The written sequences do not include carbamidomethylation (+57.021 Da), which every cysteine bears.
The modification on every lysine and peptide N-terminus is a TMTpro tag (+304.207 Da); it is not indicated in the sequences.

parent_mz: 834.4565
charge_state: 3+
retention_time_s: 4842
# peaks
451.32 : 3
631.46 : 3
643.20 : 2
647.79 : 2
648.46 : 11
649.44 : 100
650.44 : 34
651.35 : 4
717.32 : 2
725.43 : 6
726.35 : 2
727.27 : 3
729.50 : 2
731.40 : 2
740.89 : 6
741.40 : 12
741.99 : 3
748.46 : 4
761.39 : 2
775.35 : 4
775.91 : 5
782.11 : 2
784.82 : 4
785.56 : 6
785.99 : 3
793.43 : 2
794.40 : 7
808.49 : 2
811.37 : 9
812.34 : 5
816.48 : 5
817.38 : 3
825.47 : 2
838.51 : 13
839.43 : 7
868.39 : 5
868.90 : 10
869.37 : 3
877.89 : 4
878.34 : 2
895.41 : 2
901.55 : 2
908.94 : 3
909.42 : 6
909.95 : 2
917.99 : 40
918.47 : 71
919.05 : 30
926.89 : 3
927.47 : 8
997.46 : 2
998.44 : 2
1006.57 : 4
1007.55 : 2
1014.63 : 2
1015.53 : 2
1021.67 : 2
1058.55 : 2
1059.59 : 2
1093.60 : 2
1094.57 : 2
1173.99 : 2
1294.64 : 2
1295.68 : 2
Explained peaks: 451.32 is y_1 | 631.46 is y_3-H2O | 649.44 is y_3 | 650.44 is y_3 13C | 725.43 is b_4 | 726.35 is b_4 13C | 740.89 is b_12++ | 838.51 is b_5 | 839.43 is b_5 13C | 868.90 is b_15-H2O++ or b_15-NH3++ | 917.99 is b_16-H2O++ | 1006.57 is b_7 | 1007.55 is b_7 13C | 1093.60 is b_8 | 1294.64 is b_11 | 1295.68 is b_11 13C
ID: AYGELPASSGGWSVSVPTK
Probability: 99%
Modifications: only the fixed ones | Elemental formula: C101[13C]14H179N23[15N]4O34 | Calculated mass: 2500.3459 Da | Precursor error: +0.7 ppm | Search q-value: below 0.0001 | Source protein: Peptidase S8/S53 domain-containing protein (KY5_5080, A0A291QEW0) | Location: 829-847 | Neutral mass: 2500.348 Da

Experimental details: Sample organism: Streptomyces formicae. The proteins underwent trypsin digestion. MS2 spectra: CID, acquired on Orbitrap Eclipse. Fragment m/z values are accurate only to about 0.5.